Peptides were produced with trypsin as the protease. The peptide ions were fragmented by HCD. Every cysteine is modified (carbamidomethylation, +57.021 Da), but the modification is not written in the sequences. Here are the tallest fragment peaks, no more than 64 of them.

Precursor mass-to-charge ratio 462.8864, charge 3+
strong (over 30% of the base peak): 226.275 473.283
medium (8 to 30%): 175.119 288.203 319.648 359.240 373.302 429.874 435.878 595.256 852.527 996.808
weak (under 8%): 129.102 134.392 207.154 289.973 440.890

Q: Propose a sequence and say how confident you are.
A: KNHEEEM(+15.99)NALR (very strong, 99%)

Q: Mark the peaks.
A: y1 175.119; y2 288.203; y3 359.240; y4 473.283; b5^2 319.648

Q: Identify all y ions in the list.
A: y1, y2, y3 and y4.

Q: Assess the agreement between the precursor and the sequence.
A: By calculation the m/z is 462.8859, which means an error of +1.2 ppm.

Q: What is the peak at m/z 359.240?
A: The ion y3 gives the peak at m/z 359.240; it corresponds to the last 3 residues (ALR), charge 1+.

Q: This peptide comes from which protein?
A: Keratin, type I cytoskeletal 14 (KRT14, P02533, Homo sapiens), residues 251 to 261 (other genes whose proteins hold it: 1).